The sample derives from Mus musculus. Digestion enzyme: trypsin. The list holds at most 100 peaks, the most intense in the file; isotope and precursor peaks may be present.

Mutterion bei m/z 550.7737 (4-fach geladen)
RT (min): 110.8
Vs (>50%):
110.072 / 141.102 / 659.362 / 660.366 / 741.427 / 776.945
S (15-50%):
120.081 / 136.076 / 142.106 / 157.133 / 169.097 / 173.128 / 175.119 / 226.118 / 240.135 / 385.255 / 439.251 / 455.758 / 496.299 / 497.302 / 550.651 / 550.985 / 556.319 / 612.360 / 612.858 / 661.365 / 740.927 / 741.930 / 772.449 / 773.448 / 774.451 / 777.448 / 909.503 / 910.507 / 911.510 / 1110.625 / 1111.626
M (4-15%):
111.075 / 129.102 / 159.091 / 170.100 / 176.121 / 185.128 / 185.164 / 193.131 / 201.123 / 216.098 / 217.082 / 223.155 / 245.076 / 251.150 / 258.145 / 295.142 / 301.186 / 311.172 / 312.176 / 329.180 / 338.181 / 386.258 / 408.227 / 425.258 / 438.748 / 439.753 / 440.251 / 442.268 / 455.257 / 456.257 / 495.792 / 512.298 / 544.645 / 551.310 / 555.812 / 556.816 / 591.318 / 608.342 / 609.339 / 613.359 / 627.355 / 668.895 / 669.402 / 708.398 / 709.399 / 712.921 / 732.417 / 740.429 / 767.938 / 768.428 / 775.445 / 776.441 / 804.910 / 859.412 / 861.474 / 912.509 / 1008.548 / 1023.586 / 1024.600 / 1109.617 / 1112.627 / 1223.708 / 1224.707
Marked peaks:
y1 175.119
y3 385.255
y3++ 193.131
y7 861.474
y8 1008.548
y12++ 804.910
b2 185.128
a2 157.133
imm. H 110.072
imm. F 120.081
imm. Y 136.076
imm. H M+1 111.075
y1 M+1 176.121
y3 M+1 386.258
Plausible peptides: {"ALDEYYDKH(cam)FTEFVPLR": 0.40, "ALDEYYDK(cam)HFTEFVPLR": 0.25, "ALDEYYD(cam)KHFTEFVPLR": 0.10}